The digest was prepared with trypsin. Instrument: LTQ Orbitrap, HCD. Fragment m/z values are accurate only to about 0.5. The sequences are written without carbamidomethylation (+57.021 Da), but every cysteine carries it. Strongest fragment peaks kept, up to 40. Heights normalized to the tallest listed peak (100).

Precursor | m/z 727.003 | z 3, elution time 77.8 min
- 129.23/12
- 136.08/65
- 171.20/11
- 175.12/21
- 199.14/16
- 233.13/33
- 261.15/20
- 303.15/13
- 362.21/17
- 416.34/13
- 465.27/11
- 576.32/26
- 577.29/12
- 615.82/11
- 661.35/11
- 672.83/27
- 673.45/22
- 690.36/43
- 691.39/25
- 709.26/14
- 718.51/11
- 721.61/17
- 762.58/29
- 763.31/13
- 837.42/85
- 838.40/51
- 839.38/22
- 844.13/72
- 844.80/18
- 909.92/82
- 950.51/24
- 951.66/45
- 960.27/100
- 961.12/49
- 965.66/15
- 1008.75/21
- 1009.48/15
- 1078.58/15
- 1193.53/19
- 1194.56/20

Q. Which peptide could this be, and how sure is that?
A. YPTMYSDKDQIFNCIQR
Certainty: 99%

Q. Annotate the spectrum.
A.
- 136.08: Y immonium
- 175.12: y1
- 233.13: a2
- 261.15: b2
- 303.15: y2
- 362.21: b3
- 416.34: y3
- 465.27: a4
- 576.32: y4
- 577.29: y4 isotope
- 661.35: y10^2
- 672.83: y16^3
- 690.36: y5
- 691.39: y5 isotope
- 762.58: y12^2
- 837.42: y6
- 838.40: y6 isotope
- 844.13: y13^2
- 909.92: y14^2
- 950.51: y7
- 960.27: y15^2
- 1008.75: y16^2
- 1078.58: y8
- 1193.53: y9

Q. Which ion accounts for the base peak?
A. Peak m/z 960.27 -> y15^2: the last 15 residues (TMYSDKDQIFNCIQR), charge 2+.

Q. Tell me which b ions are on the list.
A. b2 and b3.